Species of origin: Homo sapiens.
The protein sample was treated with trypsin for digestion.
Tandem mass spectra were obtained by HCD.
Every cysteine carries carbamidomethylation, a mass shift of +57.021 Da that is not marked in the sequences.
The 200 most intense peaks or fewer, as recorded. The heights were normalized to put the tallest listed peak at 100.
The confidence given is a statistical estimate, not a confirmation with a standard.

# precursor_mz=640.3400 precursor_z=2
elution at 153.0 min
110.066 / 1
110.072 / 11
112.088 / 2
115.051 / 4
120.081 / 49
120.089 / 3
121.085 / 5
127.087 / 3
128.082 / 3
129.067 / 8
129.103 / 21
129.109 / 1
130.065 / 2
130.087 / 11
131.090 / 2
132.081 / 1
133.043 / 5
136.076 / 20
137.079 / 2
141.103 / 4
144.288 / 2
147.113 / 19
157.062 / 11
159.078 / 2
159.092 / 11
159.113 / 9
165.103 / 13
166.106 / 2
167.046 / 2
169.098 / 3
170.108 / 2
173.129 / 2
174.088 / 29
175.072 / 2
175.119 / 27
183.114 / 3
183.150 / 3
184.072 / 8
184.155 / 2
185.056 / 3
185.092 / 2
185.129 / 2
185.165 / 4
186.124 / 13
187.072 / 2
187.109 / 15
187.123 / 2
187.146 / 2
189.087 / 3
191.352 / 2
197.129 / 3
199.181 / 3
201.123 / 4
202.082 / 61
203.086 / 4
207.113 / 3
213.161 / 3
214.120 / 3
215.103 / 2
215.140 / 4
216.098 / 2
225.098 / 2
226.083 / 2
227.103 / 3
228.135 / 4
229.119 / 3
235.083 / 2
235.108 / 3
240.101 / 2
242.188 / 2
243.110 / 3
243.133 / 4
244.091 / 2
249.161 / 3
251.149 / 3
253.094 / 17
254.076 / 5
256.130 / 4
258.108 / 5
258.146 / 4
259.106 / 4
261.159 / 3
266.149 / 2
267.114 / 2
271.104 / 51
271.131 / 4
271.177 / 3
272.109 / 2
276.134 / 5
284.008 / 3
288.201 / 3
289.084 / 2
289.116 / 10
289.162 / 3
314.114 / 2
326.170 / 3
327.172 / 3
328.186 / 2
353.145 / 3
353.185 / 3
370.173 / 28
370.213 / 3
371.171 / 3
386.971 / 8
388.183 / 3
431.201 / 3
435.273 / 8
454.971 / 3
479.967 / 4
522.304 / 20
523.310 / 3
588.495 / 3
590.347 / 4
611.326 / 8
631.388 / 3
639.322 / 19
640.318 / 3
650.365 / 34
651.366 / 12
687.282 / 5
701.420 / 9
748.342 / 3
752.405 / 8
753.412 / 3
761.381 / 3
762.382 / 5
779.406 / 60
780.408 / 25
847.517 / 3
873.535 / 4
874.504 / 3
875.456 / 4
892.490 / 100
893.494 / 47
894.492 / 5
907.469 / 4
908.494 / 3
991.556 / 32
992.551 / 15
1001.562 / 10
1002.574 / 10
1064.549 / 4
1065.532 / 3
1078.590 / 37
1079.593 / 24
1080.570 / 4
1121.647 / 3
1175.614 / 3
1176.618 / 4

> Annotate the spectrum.
112.088 -> imm. R-NH3 | 120.081 -> imm. F | 121.085 -> imm. F isotope | 157.062 -> SS-H2O internal | 159.113 -> SV-CO internal | 169.098 -> SV-H2O internal | 174.088 -> a2 | 175.072 -> SS internal | 175.119 -> y1 | 184.072 -> b2-H2O | 185.056 -> b2-NH3 | 185.165 -> VL-CO internal | 187.109 -> SV internal | 202.082 -> b2 | 203.086 -> b2 isotope | 207.113 -> SF-CO internal | 213.161 -> VL internal | 215.140 -> LE-CO internal | 216.098 -> QS internal | 235.108 -> SF internal | 243.133 -> LE internal | 258.108 -> EQ internal | 261.159 -> FL internal | 271.104 -> b3-H2O | 271.177 -> y2-NH3 | 272.109 -> b3-H2O isotope | 288.201 -> y2 | 289.116 -> b3 | 370.173 -> b4-H2O | 388.183 -> b4 | 435.273 -> y3 | 522.304 -> y4 | 523.310 -> y4 isotope | 650.365 -> y5 | 651.366 -> y5 isotope | 762.382 -> y6-NH3 | 779.406 -> y6 | 780.408 -> y6 isotope | 875.456 -> y7-NH3 | 892.490 -> y7 | 893.494 -> y7 isotope | 894.492 -> y7 2nd isotope | 991.556 -> y8 | 992.551 -> y8 isotope | 1078.590 -> y9 | 1079.593 -> y9 isotope

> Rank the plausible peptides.
NSSVLEQSFLR
Match confidence: fairly confident
Competing matches: -